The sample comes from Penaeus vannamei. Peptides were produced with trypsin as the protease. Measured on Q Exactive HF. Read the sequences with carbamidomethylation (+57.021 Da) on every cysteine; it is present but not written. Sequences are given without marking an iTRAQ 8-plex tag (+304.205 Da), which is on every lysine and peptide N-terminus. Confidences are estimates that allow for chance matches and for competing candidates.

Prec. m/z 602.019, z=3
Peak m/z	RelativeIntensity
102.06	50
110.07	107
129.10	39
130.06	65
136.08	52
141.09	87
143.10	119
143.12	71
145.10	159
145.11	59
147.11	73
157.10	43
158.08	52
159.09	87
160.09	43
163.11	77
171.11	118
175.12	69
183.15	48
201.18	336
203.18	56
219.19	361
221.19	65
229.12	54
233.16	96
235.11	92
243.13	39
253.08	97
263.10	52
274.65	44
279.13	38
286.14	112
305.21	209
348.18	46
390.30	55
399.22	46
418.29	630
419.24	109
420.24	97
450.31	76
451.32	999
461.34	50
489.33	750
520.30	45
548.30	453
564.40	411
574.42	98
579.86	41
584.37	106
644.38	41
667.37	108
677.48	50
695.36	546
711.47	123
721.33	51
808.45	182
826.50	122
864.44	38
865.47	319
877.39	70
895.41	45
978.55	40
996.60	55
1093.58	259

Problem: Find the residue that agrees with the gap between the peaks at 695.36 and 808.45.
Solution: The step is 113.09; leucine or isoleucine (L/I) has residue mass 113.08 and matches it.

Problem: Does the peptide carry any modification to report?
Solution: No modification to report.

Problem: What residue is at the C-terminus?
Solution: Residue: lysine (K).

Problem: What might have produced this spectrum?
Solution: NEFIGLDFLK
Conf.: 99%
Alternative assignments: none found

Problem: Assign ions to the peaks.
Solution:
451.32,y1
695.36,b3
548.30,b2
564.40,y2
865.47,b5
1093.58,b7
808.45,b4
711.47,y3
826.50,y4
171.11,int. IG
286.14,int. GLD
667.37,a3
235.11,int. DF-28
996.60,y6
229.12,int. LD
263.10,int. DF
102.06,Imm-E
399.22,int. IGLD
520.30,a2
978.55,b6

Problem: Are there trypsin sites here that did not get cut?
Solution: No.